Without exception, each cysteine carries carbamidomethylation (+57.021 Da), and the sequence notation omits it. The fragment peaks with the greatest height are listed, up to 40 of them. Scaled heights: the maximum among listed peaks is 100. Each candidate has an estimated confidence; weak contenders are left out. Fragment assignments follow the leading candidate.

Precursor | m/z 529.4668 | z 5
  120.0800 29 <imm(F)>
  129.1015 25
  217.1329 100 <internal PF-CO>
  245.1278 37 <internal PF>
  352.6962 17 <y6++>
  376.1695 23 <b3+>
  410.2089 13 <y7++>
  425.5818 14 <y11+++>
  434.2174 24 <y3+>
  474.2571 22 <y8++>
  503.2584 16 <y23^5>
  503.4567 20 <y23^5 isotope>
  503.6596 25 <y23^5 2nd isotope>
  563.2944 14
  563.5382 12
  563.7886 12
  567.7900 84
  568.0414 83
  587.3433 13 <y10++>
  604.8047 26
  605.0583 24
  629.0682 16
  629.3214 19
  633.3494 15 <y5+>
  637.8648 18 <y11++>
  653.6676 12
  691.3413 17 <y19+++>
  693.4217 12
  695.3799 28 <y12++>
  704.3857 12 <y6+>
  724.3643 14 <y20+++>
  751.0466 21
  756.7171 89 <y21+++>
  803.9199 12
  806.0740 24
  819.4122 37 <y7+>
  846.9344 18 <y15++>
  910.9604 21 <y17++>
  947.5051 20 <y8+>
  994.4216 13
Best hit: MPFPVNHGASSEDTLLKDAAKVCR - 99%
Modified residues: only the fixed ones; Theoretical neutral mass: 2642.2945 Da; Error: +1.2 ppm; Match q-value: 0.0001; From protein: Ubiquitin carboxyl-terminal hydrolase isozyme L1 (UCHL1, P09936); Residues: 179-202; Protein's organism: Homo sapiens

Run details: The specimen is from Homo sapiens. Sample conditions: strain: HAP1; material: cells; genotype: ADO knockout, transfected with JUNB-FLAG plasmid; health: chronic myelogenous leukemia derived cell line; treatment: non-targeting control siRNA; dose: 25 nM siRNA; medium: IMDM; extract: JUNB-FLAG immunoprecipitation (Flag-Trap), Arg-C digest. Tandem mass spectra were obtained on Orbitrap Eclipse by means of HCD fragmentation.